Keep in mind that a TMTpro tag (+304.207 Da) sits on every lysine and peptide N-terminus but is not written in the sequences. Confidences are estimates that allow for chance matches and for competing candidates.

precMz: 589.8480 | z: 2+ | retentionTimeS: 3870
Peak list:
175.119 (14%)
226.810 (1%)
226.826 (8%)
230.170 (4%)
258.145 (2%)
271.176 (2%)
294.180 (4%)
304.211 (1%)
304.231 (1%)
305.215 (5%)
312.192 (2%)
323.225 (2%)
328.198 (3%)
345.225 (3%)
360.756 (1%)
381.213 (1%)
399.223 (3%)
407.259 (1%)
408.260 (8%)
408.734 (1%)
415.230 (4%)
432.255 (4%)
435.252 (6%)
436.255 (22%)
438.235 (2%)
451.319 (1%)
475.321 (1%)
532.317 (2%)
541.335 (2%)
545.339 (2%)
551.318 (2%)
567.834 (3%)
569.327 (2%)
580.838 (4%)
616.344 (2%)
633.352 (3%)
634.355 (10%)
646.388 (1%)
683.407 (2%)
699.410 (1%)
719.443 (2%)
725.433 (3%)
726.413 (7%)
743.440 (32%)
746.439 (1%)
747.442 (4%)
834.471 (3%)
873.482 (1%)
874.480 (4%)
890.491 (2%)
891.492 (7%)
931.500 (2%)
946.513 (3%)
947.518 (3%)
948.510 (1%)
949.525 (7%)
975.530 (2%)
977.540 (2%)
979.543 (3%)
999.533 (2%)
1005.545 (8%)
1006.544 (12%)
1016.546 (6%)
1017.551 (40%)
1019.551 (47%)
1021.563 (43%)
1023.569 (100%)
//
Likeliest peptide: MPTISGLR
Posterior probability: 0.99
Molecular formula: C45[13C]7H92N12[15N]2O14S
Theoretical neutral mass: 1177.6814 Da
Precursor mass error: +0.1 ppm
Matched intensity: 32%
Backbone bonds with an ion: 7 of 7
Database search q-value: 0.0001
Precursor neutral mass: 1177.681 Da
Fragment ions: 175.119 (y1) | 345.225 (y3) | 432.255 (y4) | 545.339 (y5) | 646.388 (y6) | 743.440 (y7) | 436.255 (b1) | 634.355 (b3) | 747.442 (b4) | 834.471 (b5) | 891.492 (b6) | 271.176 (y2-NH3) | 328.198 (y3-NH3) | 415.230 (y4-NH3) | 725.433 (y7-H2O) | 726.413 (y7-NH3) | 616.344 (b3-H2O) | 873.482 (b6-H2O) | 408.260 (a1) | 719.443 (a4) | 580.838 (parent-H2O++) | 258.145 (int(ISG)) | 294.180 (int(PTI-H2O)) | 312.192 (int(PTI)) | 399.223 (int(PTIS)) | 569.327 (int(PTISGL)) | 305.215 (whole tag)

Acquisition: Proteins were digested with trypsin. The spectra were recorded on Orbitrap Fusion Lumos.